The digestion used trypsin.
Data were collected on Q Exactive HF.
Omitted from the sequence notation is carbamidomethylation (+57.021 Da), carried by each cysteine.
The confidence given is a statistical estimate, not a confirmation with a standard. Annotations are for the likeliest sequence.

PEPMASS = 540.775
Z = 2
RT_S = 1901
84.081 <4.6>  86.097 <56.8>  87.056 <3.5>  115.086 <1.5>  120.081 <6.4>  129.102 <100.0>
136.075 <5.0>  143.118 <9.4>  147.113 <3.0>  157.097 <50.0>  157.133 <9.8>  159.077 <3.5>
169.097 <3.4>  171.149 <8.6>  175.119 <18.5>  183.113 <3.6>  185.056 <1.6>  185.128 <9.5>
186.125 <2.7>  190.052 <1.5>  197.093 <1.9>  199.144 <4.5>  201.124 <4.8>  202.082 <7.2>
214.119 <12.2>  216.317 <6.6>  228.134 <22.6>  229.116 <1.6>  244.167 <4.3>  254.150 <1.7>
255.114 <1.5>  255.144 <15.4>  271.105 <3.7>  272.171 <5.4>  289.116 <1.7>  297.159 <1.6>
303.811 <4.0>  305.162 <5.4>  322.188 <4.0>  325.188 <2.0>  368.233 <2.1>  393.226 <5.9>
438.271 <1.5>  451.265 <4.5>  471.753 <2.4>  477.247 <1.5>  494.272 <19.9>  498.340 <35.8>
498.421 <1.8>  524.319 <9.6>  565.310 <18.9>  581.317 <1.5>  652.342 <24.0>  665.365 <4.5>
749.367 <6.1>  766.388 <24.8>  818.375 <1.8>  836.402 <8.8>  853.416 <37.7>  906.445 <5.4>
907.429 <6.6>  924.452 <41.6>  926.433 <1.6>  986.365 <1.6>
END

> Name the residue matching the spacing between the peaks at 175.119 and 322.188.
Measured gap 147.069 versus residue mass 147.068: a match to phenylalanine (F).

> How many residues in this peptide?
Residue count: 10.

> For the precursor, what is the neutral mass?
1079.535 Da. Working: subtract the proton mass 1.00728 from the m/z, then multiply by 2.

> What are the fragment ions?
175.119,y1
322.188,y2
393.226,y3
494.272,y4
565.310,y5
652.342,y6
766.388,y7
853.416,y8
924.452,y9
157.097,b1
228.134,b2
305.162,y2-NH3
477.247,y4-NH3
907.429,y9-NH3
297.159,b3-H2O
129.102,a1
159.077,internal-AS
202.082,internal-SN
271.105,internal-SNS-H2O
289.116,internal-SNS
86.097,Imm-L/I
87.056,Imm-N
120.081,Imm-F

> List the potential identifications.
[Carbamyl]-IASNSATAFR
Estimated confidence: 0.90